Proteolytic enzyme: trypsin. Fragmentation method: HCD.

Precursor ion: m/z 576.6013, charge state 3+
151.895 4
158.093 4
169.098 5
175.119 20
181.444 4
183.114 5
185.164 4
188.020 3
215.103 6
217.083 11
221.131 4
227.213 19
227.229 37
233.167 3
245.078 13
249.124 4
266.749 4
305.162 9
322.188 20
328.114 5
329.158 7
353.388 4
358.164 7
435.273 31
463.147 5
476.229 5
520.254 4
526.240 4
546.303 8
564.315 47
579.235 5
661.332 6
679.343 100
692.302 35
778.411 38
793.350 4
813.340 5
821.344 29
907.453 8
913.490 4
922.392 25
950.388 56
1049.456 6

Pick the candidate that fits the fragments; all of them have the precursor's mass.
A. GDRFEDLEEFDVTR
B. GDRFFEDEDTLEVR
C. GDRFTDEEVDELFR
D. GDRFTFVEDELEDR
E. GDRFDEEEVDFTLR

Chosen: C (GDRFTDEEVDELFR). Tally of matched b and y ions: 3 for A, 3 for B, 13 for C, 3 for D and 3 for E.

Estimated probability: 99%
Matched peaks:
y1-NH3: 158.093
y1: 175.119
VD internal: 215.103
TD internal: 217.083
FT-CO internal: 221.131
DE internal: 245.078
FT internal: 249.124
y2-NH3: 305.162
y2: 322.188
b3: 329.158
EEV internal: 358.164
y3: 435.273
b4: 476.229
DRFT internal: 520.254
y4-H2O: 546.303
y4: 564.315
y5-H2O: 661.332
y5: 679.343
b6: 692.302
y6: 778.411
a7: 793.350
b7: 821.344
y7: 907.453
a8: 922.392
b8: 950.388
b9: 1049.456